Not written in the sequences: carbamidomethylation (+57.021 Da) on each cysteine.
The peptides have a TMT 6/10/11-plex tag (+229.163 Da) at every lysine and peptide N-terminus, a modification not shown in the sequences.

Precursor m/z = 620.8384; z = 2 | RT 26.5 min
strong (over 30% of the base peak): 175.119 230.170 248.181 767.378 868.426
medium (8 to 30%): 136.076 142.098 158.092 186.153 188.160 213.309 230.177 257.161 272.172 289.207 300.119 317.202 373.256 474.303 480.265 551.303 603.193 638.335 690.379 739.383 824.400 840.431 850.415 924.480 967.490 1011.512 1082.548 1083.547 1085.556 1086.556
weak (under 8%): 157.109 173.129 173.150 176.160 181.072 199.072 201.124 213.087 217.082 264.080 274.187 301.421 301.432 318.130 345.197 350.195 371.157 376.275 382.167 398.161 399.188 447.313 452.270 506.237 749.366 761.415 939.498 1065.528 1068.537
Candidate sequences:
#1 SYASETVVR (near certain, 99%)
PTMs: only the fixed ones | Elemental formula: C51[13C]4H90N13[15N]O18 | Calculated monoisotopic mass: 1239.6662 Da | Bonds covered: 8 of 8 | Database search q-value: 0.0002 | Protein's organism: Mus musculus | Observed mass: 1239.662 Da | Residues the ladder does not order: none
Identified fragments:
y1 175.119
cleaved tag 230.170
b5 767.378
b6 868.426
b3 551.303
y4 474.303
b6-H2O 850.415
y1-NH3 158.092
y2-NH3 257.161
b4 638.335
b1 317.202
b2 480.265
Imm-Y 136.076
y8 924.480
int SET-H2O 300.119
a6 840.431
a1 289.207
a5 739.383
b7 967.490
y6 690.379
y3 373.256
y7 761.415
y2 274.187
a2 452.270
int SE 217.082
int SET 318.130
int TV-CO 173.129
b5-H2O 749.366
y1-H2O 157.109
int TV 201.124
int SE-H2O 199.072
a7 939.498

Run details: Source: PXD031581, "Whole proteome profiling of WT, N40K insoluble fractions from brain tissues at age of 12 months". Species: Mus musculus. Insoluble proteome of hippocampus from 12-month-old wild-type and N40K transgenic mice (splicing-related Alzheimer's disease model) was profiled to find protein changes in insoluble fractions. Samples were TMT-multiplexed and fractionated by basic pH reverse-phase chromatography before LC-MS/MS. Proteins were proteolysed with trypsin. Instrument and fragmentation method: Q Exactive HF, HCD.